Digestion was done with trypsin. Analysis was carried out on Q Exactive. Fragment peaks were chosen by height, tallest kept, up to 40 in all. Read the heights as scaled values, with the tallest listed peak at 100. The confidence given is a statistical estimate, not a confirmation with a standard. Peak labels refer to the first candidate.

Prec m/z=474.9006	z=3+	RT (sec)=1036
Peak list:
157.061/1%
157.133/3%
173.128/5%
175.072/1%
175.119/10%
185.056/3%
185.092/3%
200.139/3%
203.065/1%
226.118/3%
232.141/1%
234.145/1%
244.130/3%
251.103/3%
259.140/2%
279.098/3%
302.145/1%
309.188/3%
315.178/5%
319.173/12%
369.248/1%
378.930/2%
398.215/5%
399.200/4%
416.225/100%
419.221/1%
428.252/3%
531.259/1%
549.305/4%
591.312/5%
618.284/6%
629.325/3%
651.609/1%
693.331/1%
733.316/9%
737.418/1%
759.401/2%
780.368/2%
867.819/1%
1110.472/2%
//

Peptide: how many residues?
It has 13 residues.

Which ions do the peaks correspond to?
175.119 [y1 +R], 232.141 [y2 +G], 319.173 [y3 +S], 416.225 [y4 +P], 618.284 [y6 +SD], 733.316 [y7 +D], 1110.472 [y10 +DYV], 428.252 [b4], 591.312 [b5 +Y], 302.145 [y3-NH3], 398.215 [y4-H2O], 399.200 [y4-NH3], 157.133 [a2], 175.072 [int. DS-CO], 185.056 [int. DS-H2O], 185.092 [int. PS], 200.139 [int. AK], 203.065 [int. DS], 244.130 [int. KD], 251.103 [int. DY-CO], 279.098 [int. DY]

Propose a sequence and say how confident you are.
IAKDYVDSDPSGR
Conf.: firm

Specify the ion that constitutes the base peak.
The annotation at m/z 416.225 is y4, which stands for the last 4 residues (PSGR), charge 1+.

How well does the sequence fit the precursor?
Against the calculated m/z of 474.9002, the error is +0.9 ppm.

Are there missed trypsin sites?
The count is 1, after K3.